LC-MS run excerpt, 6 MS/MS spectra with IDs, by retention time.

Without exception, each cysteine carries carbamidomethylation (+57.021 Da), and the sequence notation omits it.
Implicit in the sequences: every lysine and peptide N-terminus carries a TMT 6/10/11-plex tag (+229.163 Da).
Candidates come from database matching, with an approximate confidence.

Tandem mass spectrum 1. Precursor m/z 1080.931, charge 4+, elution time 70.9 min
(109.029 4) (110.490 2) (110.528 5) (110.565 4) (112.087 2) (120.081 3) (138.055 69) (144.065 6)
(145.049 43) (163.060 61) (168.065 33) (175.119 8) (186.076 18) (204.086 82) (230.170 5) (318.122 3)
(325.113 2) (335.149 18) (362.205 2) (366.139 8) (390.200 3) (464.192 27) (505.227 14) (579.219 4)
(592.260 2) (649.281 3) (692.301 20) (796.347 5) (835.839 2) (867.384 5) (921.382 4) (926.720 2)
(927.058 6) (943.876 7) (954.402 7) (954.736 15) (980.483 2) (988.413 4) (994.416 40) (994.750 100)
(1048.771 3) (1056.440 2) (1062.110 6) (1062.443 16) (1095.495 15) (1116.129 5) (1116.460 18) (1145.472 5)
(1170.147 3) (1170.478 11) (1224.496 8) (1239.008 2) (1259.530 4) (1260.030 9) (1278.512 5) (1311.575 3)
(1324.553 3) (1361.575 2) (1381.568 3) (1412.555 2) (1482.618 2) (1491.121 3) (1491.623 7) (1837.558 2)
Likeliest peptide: CDSGFALDSEERN[Glycan:HexNAc2Hex7]CTDIDECR via the M+2 peak
How sure: good
Next best: -
Fragment ions:
| m/z | ion |
|---|---|
| 994.750 | Y1^3+i |
| 204.086 | HexNAc |
| 138.055 | HexNAc fragment |
| 994.416 | Y1^3 |
| 168.065 | HexNAc-2H2O |
| 464.192 | y(3) |
| 692.301 | y(5) |
| 335.149 | y(2) |
| 1116.460 | Y3^3+i |
| 186.076 | HexNAc-H2O |
| 1062.443 | Y2^3+i |
| 1095.495 | b(8) |
| 505.227 | b(2) |
| 1170.478 | Y4^3+i |
| 366.139 | HexHexNAc |
| 175.119 | y(1) |
| 1491.623 | Y1^2+i |
| 1062.110 | Y2^3 |
| 927.058 | Y0^3+i |
| 144.065 | HexNAc fragment |
| 230.170 | tag ion |
| 867.384 | b(6) |
| 1116.129 | Y3^3 |
| 796.347 | b(5) |
| 579.219 | y(4) |
| 390.200 | b(1) |
| 1491.121 | Y1^2 |
| 120.081 | immonium F |
| 649.281 | b(4) |
| 1311.575 | b(10) |
| 1170.147 | Y4^3 |
| 318.122 | y(2)-NH3 |
| 1056.440 | y(17)-H2O^2 |
| 592.260 | b(3) |
| 926.720 | Y0^3 |
| 112.087 | immonium R-NH3 |
| 362.205 | a(1) |

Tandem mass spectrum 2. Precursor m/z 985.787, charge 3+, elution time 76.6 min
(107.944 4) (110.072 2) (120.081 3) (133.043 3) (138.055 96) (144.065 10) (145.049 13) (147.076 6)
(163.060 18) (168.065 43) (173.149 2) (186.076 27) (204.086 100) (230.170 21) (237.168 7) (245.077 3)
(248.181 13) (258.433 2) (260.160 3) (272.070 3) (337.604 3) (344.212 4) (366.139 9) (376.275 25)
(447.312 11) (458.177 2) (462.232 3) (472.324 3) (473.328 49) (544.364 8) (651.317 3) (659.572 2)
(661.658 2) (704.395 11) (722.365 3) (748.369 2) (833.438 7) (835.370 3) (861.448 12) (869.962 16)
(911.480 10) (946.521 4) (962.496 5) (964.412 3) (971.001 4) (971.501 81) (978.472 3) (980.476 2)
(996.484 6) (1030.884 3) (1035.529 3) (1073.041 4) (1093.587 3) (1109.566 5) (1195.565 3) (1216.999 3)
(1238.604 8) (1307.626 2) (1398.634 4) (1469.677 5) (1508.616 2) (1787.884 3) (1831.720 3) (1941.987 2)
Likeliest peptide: NNSTFLECAPK plus an N-glycan of composition HexNAc2Hex5 (+1216.423 Da), site not determined
How sure: good
Next best: -
Fragment ions:
| m/z | ion |
|---|---|
| 204.086 | HexNAc |
| 138.055 | HexNAc fragment |
| 971.501 | Y1^2 |
| 473.328 | y(2) |
| 168.065 | HexNAc-2H2O |
| 186.076 | HexNAc-H2O |
| 376.275 | y(1) |
| 230.170 | tag ion |
| 869.962 | Y0^2 |
| 704.395 | y(4) |
| 144.065 | HexNAc fragment |
| 366.139 | HexHexNAc |
| 544.364 | y(3) |
| 833.438 | y(5) |
| 237.168 | y(2)^2 |
| 1073.041 | Y2^2 |
| 344.212 | b(1) |
| 946.521 | y(6) |
| 120.081 | immonium F |
| 1035.529 | b(7) |
| 1093.587 | y(7) |
| 133.043 | immonium C(cam) |
| 1195.565 | b(8) |
| 1941.987 | Y1 |

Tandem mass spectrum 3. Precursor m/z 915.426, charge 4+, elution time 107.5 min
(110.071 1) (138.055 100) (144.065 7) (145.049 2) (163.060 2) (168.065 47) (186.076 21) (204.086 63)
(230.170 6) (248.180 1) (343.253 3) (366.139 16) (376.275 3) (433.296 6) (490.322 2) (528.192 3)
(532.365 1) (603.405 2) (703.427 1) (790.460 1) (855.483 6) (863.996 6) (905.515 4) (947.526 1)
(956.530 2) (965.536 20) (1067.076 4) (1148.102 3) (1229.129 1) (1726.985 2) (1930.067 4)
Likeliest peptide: LFLGNYSGNVGK, glycosylated (about 1931 Da of glycan, composition uncertain), taking the precursor as the M+1 isotope peak
How sure: good
Next best: -
Fragment ions:
| m/z | ion |
|---|---|
| 138.055 | HexNAc fragment |
| 204.086 | HexNAc |
| 168.065 | HexNAc-2H2O |
| 186.076 | HexNAc-H2O |
| 965.536 | Y1^2 |
| 366.139 | HexHexNAc |
| 144.065 | HexNAc fragment |
| 433.296 | y(2) |
| 230.170 | tag ion |
| 863.996 | Y0^2 |
| 1930.067 | Y1 |
| 1067.076 | Y2^2 |
| 528.192 | Hex2HexNAc |
| 1148.102 | Y3^2 |
| 376.275 | y(1) |
| 343.253 | b(1) |
| 490.322 | b(2) |
| 603.405 | b(3) |
| 1726.985 | Y0 |
| 790.460 | y(6) |
| 1229.129 | Y4^2 |
| 703.427 | y(5) |
| 532.365 | y(3) |

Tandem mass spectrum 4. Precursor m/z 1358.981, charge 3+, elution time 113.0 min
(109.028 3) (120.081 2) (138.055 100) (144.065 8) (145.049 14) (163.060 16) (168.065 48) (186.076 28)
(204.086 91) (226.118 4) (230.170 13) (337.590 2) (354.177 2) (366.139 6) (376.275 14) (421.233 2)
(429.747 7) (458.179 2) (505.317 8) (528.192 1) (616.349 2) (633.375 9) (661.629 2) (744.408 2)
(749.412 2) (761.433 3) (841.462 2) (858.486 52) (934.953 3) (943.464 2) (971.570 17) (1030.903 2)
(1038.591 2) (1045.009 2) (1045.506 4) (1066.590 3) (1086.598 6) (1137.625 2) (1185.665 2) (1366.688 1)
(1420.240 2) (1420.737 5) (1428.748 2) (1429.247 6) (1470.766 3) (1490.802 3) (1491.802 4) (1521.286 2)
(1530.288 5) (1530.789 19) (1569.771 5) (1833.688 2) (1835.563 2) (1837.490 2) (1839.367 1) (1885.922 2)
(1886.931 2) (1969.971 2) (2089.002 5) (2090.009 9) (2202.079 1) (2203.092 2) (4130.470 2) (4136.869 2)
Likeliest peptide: YRAEFAVAN[Glycan:HexNAc2Hex5]DTGFVDIPQQEK via the M+2 peak
How sure: good
Next best: -
Fragment ions:
| m/z | ion |
|---|---|
| 138.055 | HexNAc fragment |
| 204.086 | HexNAc |
| 858.486 | y(5) |
| 168.065 | HexNAc-2H2O |
| 186.076 | HexNAc-H2O |
| 1530.789 | Y1^2+i |
| 971.570 | y(6) |
| 376.275 | y(1) |
| 230.170 | tag ion |
| 633.375 | y(3) |
| 144.065 | HexNAc fragment |
| 505.317 | y(2) |
| 429.747 | y(5)^2 |
| 1429.247 | Y0^2+i |
| 366.139 | HexHexNAc |
| 1086.598 | y(7) |
| 1530.288 | Y1^2 |
| 226.118 | int(PQ) |
| 1491.802 | y(11)+i |
| 761.433 | y(4) |
| 1490.802 | y(11) |
| 1066.590 | b(7) |
| 934.953 | b(15)-NH3^2 |
| 749.412 | b(4) |
| 1886.931 | b(15)+i |
| 1428.748 | Y0^2 |
| 1185.665 | y(8) |
| 421.233 | y(5)-NH3^2 |
| 354.177 | int(PQQ) |
| 1137.625 | b(8) |
| 120.081 | immonium F |
| 744.408 | y(4)-NH3 |
| 1885.922 | b(15) |
| 1038.591 | a(7) |
| 943.464 | b(15)^2 |
| 616.349 | y(3)-NH3 |
| 841.462 | y(5)-NH3 |
| 528.192 | Hex2HexNAc |
| 1366.688 | b(10) |

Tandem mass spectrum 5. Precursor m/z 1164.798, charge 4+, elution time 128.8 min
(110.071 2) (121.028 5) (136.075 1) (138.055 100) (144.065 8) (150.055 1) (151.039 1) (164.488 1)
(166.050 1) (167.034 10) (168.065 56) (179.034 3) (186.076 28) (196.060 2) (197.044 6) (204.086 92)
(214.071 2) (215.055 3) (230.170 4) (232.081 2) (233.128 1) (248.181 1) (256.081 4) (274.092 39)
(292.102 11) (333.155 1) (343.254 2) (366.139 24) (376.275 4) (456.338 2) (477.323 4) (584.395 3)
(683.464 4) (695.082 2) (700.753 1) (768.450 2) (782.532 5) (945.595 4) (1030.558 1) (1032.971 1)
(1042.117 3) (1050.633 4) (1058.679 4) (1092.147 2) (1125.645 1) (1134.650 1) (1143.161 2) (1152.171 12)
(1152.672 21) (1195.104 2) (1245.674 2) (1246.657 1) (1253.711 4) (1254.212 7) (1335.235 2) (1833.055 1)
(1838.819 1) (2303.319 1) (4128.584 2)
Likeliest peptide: LLQVVYLHSNNITK carrying about 2556 Da of N-glycan of unsettled composition
How sure: good
Next best: -
Fragment ions:
| m/z | ion |
|---|---|
| 138.055 | HexNAc fragment |
| 204.086 | HexNAc |
| 168.065 | HexNAc-2H2O |
| 186.076 | HexNAc-H2O |
| 366.139 | HexHexNAc |
| 1152.672 | Y1^2+i |
| 1152.171 | Y1^2 |
| 144.065 | HexNAc fragment |
| 1254.212 | Y2^2+i |
| 782.532 | b(5) |
| 1253.711 | Y2^2 |
| 376.275 | y(1) |
| 683.464 | b(4) |
| 1058.679 | b(7) |
| 230.170 | tag ion |
| 945.595 | b(6) |
| 477.323 | y(2) |
| 1050.633 | Y0^2 |
| 584.395 | b(3) |
| 768.450 | Y1^3 |
| 343.254 | b(1) |
| 456.338 | b(2) |
| 110.071 | immonium H |
| 2303.319 | Y1 |
| 136.075 | immonium Y |
| 700.753 | Y0^3 |

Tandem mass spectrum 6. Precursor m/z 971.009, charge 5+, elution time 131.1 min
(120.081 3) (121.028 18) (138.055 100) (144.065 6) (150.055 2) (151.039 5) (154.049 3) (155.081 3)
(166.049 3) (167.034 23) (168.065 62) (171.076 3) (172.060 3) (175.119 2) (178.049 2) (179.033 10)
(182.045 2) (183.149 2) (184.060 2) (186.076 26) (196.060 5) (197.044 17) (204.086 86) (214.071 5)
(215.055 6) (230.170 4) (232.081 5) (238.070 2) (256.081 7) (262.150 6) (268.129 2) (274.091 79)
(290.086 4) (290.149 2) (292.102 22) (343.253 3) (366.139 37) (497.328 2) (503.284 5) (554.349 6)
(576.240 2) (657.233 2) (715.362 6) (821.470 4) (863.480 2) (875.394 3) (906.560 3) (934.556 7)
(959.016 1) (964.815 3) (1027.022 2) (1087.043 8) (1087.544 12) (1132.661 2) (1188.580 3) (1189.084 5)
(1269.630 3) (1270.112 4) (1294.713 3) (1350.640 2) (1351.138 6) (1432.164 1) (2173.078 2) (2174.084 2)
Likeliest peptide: LCPDCPLLAPLNDSR, glycosylated (about 2880 Da of glycan, composition uncertain), taking the precursor as the M+1 isotope peak
How sure: good
Next best: -
Fragment ions:
| m/z | ion |
|---|---|
| 138.055 | HexNAc fragment |
| 204.086 | HexNAc |
| 168.065 | HexNAc-2H2O |
| 366.139 | HexHexNAc |
| 186.076 | HexNAc-H2O |
| 1087.544 | Y1^2+i |
| 1087.043 | Y1^2 |
| 262.150 | y(2) |
| 144.065 | HexNAc fragment |
| 715.362 | b(4) |
| 1351.138 | Y4^2+i |
| 1189.084 | Y2^2+i |
| 503.284 | b(2) |
| 230.170 | tag ion |
| 875.394 | b(5) |
| 343.253 | b(1) |
| 1188.580 | Y2^2 |
| 2174.084 | Y1+i |
| 1350.640 | Y4^2 |
| 175.119 | y(1) |
| 2173.078 | Y1 |

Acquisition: Source organism: Mus musculus. Sample details: material: primary lung fibroblasts; tmt channels: control, hypoosmotic, hyperosmotic, low temperature, high temperature (duplicates) mixed in one run. Protein digestion was performed with trypsin. Mass spectrometer Q Exactive, fragmentation HCD.